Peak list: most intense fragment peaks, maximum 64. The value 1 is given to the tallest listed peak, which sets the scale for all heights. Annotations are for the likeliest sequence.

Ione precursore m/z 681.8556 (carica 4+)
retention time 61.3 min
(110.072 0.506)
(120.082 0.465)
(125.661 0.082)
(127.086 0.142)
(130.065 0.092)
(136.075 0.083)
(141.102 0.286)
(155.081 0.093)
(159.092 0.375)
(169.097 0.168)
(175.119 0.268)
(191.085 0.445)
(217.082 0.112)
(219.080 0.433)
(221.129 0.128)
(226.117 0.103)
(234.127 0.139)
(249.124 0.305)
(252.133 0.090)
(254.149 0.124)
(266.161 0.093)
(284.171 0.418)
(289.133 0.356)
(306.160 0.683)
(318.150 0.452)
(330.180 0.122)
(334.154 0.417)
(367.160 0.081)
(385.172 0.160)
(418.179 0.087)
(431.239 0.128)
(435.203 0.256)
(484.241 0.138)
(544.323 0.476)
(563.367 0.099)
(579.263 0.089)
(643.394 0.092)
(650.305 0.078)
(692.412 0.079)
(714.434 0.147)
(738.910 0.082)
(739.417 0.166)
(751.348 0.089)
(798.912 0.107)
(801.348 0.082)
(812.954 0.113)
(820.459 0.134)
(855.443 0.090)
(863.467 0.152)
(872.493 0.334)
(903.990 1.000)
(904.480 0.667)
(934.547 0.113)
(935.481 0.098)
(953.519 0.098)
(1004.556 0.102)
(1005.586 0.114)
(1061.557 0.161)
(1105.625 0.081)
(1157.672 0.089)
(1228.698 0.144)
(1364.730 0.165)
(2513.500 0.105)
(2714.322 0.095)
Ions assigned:
Imm-H: 110.072
Imm-F: 120.082
internal-PA-CO: 141.102
Imm-W: 159.092
internal-PA: 169.097
internal-SE: 217.082
internal-FT-CO: 221.129
internal-FT: 249.124
y2-H2O: 266.161
y2: 284.171
a2: 306.160
b2: 334.154
internal-PASE: 385.172
y3: 431.239
b3: 435.203
internal-PASEV: 484.241
y4: 544.323
y5: 643.394
internal-PLC(+71.04)GHA: 650.305
y6: 714.434
y15^2: 798.912
b7-H2O: 801.348
y8: 872.493
y17^2: 903.990
y18^2: 953.519
y20^2: 1061.557
y11: 1157.672
y12: 1228.698
Top hit: WFTPASEVPLC(+71.04)GHATLASAAVLFHK, fair, 70%

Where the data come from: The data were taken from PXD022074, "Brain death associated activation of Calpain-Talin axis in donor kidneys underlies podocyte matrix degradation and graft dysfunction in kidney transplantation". Sample from Homo sapiens. Sample details: run type: fraction series; material: kidney cortex biopsy, pooled; fraction: gel slice 17. The proteins underwent trypsin digestion. Acquired on Q Exactive HF.